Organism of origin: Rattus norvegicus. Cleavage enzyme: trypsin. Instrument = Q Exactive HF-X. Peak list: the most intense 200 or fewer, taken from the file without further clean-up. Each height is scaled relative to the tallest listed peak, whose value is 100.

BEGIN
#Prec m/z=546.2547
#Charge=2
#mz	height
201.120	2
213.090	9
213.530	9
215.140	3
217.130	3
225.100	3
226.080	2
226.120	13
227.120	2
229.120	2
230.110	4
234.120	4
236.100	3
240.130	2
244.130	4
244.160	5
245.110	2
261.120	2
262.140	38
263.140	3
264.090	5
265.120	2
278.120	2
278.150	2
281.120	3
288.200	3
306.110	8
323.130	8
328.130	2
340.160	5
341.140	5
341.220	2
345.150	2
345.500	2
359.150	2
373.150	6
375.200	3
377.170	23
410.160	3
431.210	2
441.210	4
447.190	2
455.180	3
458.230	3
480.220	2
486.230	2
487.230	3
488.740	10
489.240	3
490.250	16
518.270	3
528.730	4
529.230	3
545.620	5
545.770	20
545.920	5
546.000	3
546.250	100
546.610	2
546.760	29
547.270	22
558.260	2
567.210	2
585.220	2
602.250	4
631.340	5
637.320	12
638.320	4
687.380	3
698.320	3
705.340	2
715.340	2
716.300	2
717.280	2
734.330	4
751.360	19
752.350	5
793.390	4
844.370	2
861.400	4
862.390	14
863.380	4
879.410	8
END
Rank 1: DPQNFLDDK (0.99)
Modified residues: none
Matched intensity: 59%
Bond coverage: 7 of 8
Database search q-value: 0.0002
Termini: one end was not made by the enzyme
Stretches of unproven order: D8-K9
Matched peaks: prec++ at 546.250, y2 at 262.140, y3 at 377.170, y6 at 751.360, y4 at 490.250, y7-NH3 at 862.390, int. PQ at 226.120, y5 at 637.320, y8++ at 488.740, b2 at 213.090, b3-H2O at 323.130, y7 at 879.410, b3 at 341.140, int. PQN at 340.160, y6-NH3 at 734.330, b5 at 602.250, y2-H2O at 244.130, y7-H2O at 861.400, y5 isotope at 638.320, int. NFL at 375.200, b6-NH3 at 698.320, y8++ isotope at 489.240, int. PQNF at 487.230, b4 at 455.180, int. LD at 229.120, b6 at 715.340, b5-NH3 at 585.220, y2-NH3 at 245.110, y3-H2O at 359.150, y8-NH3++ at 480.220, y7-H2O++ at 431.210